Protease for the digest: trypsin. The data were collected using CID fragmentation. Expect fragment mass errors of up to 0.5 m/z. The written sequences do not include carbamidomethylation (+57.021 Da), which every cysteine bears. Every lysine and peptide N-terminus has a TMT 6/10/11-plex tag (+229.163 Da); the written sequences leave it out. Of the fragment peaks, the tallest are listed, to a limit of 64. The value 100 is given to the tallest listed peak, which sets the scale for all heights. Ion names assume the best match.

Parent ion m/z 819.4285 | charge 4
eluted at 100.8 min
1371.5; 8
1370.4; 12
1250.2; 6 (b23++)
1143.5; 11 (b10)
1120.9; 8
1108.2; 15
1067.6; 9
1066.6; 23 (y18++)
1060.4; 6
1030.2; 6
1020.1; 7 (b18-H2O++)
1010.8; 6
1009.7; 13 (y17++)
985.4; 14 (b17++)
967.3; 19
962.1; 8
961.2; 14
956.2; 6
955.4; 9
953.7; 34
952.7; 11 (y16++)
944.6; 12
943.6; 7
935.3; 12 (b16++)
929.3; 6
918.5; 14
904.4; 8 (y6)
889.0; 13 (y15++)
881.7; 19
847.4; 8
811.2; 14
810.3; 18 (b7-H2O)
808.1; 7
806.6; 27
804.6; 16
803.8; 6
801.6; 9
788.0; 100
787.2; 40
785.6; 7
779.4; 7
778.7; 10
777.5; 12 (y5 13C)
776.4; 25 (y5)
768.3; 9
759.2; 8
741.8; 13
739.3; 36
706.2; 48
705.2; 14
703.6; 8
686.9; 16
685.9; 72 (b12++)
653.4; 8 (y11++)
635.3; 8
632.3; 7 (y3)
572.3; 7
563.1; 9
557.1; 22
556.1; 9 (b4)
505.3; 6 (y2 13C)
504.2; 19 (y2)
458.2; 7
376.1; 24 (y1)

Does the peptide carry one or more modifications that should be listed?
No, none to report.

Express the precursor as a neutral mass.
The neutral mass is 3273.685 Da, from (m/z − 1.00728) × 4.

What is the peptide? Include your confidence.
VGGLQGSDSLNIQQNQTSGGSLQGSQQK
Confidence in the match: 99%